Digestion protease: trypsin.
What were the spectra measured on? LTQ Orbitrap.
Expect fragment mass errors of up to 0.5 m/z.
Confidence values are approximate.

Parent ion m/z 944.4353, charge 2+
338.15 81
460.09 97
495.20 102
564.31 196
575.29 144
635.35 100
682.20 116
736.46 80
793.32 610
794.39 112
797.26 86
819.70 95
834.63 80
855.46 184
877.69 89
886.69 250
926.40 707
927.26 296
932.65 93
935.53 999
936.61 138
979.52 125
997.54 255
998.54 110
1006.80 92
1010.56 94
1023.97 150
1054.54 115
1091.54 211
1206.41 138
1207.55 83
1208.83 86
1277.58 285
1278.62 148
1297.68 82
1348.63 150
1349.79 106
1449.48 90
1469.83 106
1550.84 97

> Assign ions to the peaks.
564.31 y6; 635.35 y7; 736.46 y8; 793.32 y9; 1091.54 y13; 1206.41 y14; 1277.58 y15; 1348.63 y16; 1449.48 y17; 1550.84 y18; 338.15 b3; 682.20 b7; 797.26 b8; 855.46 b10-H3PO4; 926.40 b11-H3PO4; 997.54 b12-H3PO4; 1054.54 b13-H3PO4; 1297.68 b16-H3PO4; 1469.83 b18-H3PO4; 794.39 y9 iso1; 927.26 b11-H3PO4 iso1; 998.54 b12-H3PO4 iso1; 1207.55 y14 iso1; 1278.62 y15 iso1; 1349.79 y16 iso1

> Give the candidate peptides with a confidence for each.
  S(+79.97)GITTAADGVAAGTAATASSK [high, 98%]